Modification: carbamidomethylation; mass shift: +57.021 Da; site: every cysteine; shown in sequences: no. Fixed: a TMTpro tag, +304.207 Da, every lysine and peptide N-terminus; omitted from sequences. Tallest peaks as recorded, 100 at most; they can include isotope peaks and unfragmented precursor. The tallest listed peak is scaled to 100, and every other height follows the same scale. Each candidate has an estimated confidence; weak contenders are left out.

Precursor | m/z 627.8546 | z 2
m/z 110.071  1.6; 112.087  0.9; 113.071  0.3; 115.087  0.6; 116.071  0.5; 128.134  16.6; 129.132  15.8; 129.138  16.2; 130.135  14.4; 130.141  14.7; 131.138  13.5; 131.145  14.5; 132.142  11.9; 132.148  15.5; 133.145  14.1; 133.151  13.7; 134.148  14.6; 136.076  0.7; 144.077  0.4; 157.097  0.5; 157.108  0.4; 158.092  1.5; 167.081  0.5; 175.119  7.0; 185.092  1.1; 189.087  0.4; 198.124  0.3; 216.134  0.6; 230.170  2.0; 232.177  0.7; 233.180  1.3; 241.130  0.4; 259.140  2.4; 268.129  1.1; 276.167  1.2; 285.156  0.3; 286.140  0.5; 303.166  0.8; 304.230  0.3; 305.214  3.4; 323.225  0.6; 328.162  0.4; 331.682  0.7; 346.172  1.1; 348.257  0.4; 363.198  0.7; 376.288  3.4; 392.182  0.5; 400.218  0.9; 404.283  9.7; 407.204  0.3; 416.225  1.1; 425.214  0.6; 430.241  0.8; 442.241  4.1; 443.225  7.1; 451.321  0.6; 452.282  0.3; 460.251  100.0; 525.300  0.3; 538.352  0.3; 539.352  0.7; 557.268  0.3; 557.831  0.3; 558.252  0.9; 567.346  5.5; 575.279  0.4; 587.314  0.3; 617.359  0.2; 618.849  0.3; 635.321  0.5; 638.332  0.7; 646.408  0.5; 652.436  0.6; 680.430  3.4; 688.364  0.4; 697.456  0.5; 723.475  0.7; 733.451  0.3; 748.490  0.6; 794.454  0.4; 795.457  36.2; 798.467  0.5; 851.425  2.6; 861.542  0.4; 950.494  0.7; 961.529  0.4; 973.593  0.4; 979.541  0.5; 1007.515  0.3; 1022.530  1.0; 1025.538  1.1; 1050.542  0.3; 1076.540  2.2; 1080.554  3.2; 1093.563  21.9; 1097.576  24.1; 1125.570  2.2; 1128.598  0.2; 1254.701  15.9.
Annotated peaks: y1 (175.119), y2 (276.167), y3 (363.198), y4 (460.251), y5 (575.279), y6 (688.364), y7 (851.425), b1 (404.283), b2 (567.346), b3 (680.430), b4 (795.457), b6 (979.541), y1-H2O (157.108), y1-NH3 (158.092), y2-NH3 (259.140), y3-NH3 (346.172), y4-H2O (442.241), y4-NH3 (443.225), y5-H2O (557.268), y5-NH3 (558.252), b6-H2O (961.529), a1 (376.288), a2 (539.352), a3 (652.436), prec-H2O++ (618.849), prec (1254.701), int(PS-CO) (157.097), int(PS-H2O) (167.081), int(PS) (185.092), int(ST) (189.087), int(PST-H2O) (268.129), int(PST) (286.140), int(YLD) (392.182), imm. R-NH3 (112.087), imm. Y (136.076), cleaved tag (305.214), reporter (128.134), reporter (129.132), reporter (129.138), reporter (130.135), reporter (130.141), reporter (131.138), reporter (131.145), reporter (132.142), reporter (132.148), reporter (133.145), reporter (133.151), reporter (134.148)
Possible peptides:
  VYLDPSTR [99%]
PTMs: only the fixed ones
Matched intensity: 83%
Bond coverage: 7 of 7

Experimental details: Species of origin: Rattus norvegicus. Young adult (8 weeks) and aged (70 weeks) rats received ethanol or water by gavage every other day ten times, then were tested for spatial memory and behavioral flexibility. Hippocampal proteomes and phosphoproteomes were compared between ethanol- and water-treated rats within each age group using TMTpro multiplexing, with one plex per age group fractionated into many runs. Conditions of this sample: material: hippocampus; time: aged (70 weeks old at start); tmt mix: ethanol gavage and water gavage rats; fraction: 4. Digest: trypsin. Note that the instrument was Q Exactive HF.